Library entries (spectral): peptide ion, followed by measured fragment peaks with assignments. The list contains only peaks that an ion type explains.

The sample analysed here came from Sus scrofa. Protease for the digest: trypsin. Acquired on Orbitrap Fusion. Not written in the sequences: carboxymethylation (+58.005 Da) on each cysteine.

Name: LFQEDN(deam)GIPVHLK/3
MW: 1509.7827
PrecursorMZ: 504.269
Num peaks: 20
129.102 18 y(1)-H2O
130.086 10 y(1)-NH3
147.113 12 y(1)
233.165 29 a(2)
237.135 5 internal VH
251.151 14 internal HL
258.110 5 internal QE
260.198 8 y(2)
261.161 9 b(2)
276.135 7 internal FQ
297.194 32 y(5)²⁺
334.189 20 internal PVH
397.258 27 y(3)
447.274 16 internal IPVH
496.326 8 y(4)
593.381 100 y(5)
616.822 6 y(11)-H2O²⁺
617.322 7 y(11)-H2O²⁺ isotope
805.341 7 b(7)
878.505 7 y(8)
How sure: 95%

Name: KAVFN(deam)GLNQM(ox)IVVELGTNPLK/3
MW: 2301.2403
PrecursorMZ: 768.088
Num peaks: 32
201.124 6 internal VE-CO
229.119 6 internal VE
299.209 10 b(3)
357.252 31 y(3)
423.232 6 b(8)²⁺
446.279 12 b(4)
454.270 5 y(4)-NH3
471.295 12 y(4)
487.261 33 b(9)²⁺
551.776 6 b(10)-H2O²⁺
552.271 13 b(10)-NH3²⁺
560.780 57 b(10)²⁺
572.342 13 y(5)
617.322 14 b(11)²⁺
629.366 65 y(6)
666.858 8 b(12)²⁺
731.410 15 b(7)
742.450 43 y(7)
845.452 15 b(8)
853.481 9 y(8)-H2O
871.492 56 y(8)
956.490 6 b(9)-NH3
970.562 100 y(9)
973.514 30 b(9)
1056.551 6 b(10)-CH4SO
1069.630 62 y(10)
1103.530 6 b(10)-NH3
1120.552 30 b(10)
1182.715 21 y(11)
1233.634 17 b(11)
1332.703 7 b(12)
1333.705 7 b(12) isotope
How sure: 95%